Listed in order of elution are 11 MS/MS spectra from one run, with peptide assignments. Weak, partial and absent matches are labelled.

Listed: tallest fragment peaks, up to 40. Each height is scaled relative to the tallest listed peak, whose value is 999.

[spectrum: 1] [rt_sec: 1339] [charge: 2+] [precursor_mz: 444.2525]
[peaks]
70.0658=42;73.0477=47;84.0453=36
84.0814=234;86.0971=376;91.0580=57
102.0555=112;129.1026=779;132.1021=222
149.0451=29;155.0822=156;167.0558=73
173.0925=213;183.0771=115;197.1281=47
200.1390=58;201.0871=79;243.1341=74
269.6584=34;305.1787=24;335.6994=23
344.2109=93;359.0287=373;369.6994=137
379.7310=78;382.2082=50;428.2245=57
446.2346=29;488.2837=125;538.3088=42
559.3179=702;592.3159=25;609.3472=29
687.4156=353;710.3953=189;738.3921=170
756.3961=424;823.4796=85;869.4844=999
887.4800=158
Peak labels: 132.1021 y1; 488.2837 y4; 559.3179 y5; 687.4156 y6; 344.2109 y6 2+; 379.7310 y7 2+; 201.0871 b2; 756.3961 b7; 243.1341 y2-H2O; 335.6994 y6-NH3 2+; 183.0771 b2-H2O; 382.2082 b4-H2O; 538.3088 b5-H2O; 269.6584 b5-H2O 2+; 609.3472 b6-H2O; 305.1787 b6-H2O 2+; 738.3921 b7-H2O; 369.6994 b7-H2O 2+; 102.0555 a1; 173.0925 a2; 200.1390 int. AK; 428.2245 int. ARAE; 84.0453 imm(E-H2O); 84.0814 imm(K-NH3); 86.0971 imm(L/I)
Rank 1: EAKARAEI
Reliability: 0.95
PTMs: none; Monoisotopic mass: 886.4872 Da; Protein: Melanoma-associated antigen D2 (MAGED2, Q9UNF1); Location: 492-499

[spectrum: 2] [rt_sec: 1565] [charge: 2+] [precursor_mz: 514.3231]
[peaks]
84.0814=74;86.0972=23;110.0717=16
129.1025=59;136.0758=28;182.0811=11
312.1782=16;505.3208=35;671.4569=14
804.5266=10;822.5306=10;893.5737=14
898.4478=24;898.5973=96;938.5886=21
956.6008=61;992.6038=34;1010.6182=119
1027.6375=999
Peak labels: 671.4569 y6; 898.5973 y8; 938.5886 b8; 505.3208 p-H2O 2+; 1027.6375 p; 84.0814 imm(K-NH3); 86.0972 imm(L/I)
Rank 1: EARKRLLAA
Reliability: 0.90
PTMs: none; Monoisotopic mass: 1026.6298 Da

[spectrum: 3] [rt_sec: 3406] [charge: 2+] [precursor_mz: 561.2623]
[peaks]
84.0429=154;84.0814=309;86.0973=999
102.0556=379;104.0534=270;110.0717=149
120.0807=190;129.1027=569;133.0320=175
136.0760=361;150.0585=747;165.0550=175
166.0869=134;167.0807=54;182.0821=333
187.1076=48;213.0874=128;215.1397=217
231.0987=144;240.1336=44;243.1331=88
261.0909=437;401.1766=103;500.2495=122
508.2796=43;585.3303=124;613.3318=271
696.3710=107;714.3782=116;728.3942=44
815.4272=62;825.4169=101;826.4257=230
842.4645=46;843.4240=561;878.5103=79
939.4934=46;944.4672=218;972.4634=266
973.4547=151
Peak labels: 150.0585 y1; 401.1766 b3; 500.2495 b4; 613.3318 b5; 714.3782 b6; 843.4240 b7; 972.4634 b8; 261.0909 y2-H2O; 696.3710 b6-H2O; 825.4169 b7-H2O; 815.4272 a7; 944.4672 a8; 213.0874 int. TE-H2O; 215.1397 int. IT; 231.0987 int. TE; 86.0973 imm(L/I); 102.0556 imm(E); 104.0534 imm(M)
Rank 1: DERVITEEM
Reliability: 0.98
PTMs: none; Monoisotopic mass: 1120.5070 Da; Protein: Band 4.1-like protein 2 (EPB41L2, O43491); Location: 701-709

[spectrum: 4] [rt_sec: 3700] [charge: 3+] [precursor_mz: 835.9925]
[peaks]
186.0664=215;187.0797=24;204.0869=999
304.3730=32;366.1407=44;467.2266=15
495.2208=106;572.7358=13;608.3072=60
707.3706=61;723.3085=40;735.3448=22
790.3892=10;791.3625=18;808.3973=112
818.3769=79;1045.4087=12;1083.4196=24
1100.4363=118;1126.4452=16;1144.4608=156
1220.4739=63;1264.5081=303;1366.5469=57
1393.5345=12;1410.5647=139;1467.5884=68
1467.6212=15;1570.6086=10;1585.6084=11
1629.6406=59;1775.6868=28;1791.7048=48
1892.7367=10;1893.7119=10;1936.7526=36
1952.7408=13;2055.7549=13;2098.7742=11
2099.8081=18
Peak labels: none made
Rank 1: unknown

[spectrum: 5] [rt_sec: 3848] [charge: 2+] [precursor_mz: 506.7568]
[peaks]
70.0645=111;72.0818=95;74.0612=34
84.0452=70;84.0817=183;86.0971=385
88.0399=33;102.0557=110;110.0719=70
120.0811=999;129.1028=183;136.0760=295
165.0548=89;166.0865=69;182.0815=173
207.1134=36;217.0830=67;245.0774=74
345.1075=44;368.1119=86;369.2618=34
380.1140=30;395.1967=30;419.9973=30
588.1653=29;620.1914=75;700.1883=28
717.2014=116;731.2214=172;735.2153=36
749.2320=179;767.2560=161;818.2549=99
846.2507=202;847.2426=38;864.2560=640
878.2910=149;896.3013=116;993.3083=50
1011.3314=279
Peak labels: none made
Rank 1: none found

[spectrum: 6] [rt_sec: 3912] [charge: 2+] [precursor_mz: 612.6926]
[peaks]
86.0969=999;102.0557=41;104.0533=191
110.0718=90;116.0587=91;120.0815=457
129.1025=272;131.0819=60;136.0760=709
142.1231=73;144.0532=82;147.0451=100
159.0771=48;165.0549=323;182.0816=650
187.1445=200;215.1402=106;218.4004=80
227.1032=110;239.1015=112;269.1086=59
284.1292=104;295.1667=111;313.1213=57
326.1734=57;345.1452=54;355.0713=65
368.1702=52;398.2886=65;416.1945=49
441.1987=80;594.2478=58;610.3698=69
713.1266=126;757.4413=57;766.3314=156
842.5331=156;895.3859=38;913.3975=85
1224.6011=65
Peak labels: none made
Rank 1: unknown

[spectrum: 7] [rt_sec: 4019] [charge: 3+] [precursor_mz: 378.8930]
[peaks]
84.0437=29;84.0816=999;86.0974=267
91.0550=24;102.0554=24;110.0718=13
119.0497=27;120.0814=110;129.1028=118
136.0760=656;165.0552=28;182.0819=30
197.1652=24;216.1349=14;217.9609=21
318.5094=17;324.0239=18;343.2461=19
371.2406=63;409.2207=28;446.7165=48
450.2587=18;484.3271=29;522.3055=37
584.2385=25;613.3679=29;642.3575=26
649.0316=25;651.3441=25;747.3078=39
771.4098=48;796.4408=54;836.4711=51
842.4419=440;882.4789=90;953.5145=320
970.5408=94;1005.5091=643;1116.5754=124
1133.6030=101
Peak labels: 182.0819 y1; 409.2207 y3; 522.3055 y4; 651.3441 y5; 371.2406 b3; 484.3271 b4; 613.3679 b5; 343.2461 a3; 84.0437 imm(E-H2O); 86.0974 imm(L/I); 102.0554 imm(E); 136.0760 imm(Y)
Rank 1: RTILELARY
Reliability: 0.90
PTMs: none; Monoisotopic mass: 1133.6557 Da; Protein: RNA exonuclease 5 (REXO5, Q96IC2); Location: 370-378

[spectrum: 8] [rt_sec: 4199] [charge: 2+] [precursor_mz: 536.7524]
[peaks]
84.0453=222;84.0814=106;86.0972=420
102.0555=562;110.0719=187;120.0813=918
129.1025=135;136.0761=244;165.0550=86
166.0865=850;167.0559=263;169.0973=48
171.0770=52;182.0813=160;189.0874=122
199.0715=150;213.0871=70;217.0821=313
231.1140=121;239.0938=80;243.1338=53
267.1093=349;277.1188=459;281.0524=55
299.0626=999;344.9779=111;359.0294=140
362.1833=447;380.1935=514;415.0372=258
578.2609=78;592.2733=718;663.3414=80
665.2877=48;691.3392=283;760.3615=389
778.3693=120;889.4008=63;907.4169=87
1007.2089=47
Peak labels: 166.0865 y1; 267.1093 b2; 380.1935 b3; 592.2733 b5; 691.3392 b6; 778.3693 b7; 907.4169 b8; 277.1188 y2-H2O; 362.1833 b3-H2O; 760.3615 b7-H2O; 889.4008 b8-H2O; 189.0874 int. SE-CO; 199.0715 int. SE-H2O; 213.0871 int. PD; 217.0821 int. SE; 243.1338 int. EL; 84.0453 imm(E-H2O); 86.0972 imm(L/I); 102.0555 imm(E); 110.0719 imm(H); 120.0813 imm(F)
Rank 1: HELPDVSEF
Reliability: 0.95
PTMs: none; Monoisotopic mass: 1071.4873 Da; Protein: Endoplasmic reticulum membrane protein complex subunit 7 (EMC7, Q9NPA0); Location: 205-213

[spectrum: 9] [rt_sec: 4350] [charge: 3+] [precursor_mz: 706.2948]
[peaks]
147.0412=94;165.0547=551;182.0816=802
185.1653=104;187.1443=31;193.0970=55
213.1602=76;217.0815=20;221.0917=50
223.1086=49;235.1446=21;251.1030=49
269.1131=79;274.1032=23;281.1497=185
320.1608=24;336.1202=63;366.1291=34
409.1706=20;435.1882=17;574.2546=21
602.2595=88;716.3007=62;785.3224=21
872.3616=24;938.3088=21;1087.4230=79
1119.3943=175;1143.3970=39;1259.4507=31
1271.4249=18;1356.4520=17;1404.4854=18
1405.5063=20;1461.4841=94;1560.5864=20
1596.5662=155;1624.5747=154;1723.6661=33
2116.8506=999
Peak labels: none made
Rank 1: not identified

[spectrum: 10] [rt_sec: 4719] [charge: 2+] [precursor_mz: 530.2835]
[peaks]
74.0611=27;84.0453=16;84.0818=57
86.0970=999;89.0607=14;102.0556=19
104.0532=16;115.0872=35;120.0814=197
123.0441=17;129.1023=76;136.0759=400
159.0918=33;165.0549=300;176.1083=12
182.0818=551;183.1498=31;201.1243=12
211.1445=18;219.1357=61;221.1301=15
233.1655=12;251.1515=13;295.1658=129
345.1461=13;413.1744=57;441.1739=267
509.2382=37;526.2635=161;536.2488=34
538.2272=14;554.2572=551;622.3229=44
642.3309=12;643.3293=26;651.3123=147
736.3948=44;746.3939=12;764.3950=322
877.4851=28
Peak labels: none made
Rank 1: not identified

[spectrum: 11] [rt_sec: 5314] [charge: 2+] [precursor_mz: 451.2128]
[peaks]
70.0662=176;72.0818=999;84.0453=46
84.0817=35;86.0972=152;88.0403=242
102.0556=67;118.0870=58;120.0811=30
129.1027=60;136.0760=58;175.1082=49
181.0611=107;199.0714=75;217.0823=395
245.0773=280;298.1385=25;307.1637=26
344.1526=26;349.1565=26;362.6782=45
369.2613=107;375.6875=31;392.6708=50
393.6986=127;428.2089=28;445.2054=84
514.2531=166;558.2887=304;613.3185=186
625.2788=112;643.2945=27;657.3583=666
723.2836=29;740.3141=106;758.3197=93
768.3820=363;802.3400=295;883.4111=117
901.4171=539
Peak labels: none made
Rank 1: not identified

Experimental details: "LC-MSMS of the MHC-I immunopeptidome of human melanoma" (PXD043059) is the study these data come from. In terms of species, the sample is from Homo sapiens. Conditions of this sample: extract: MHC class I immunoprecipitated peptides. Enzyme: none (no digestion step). The peptides were measured on orbitrap.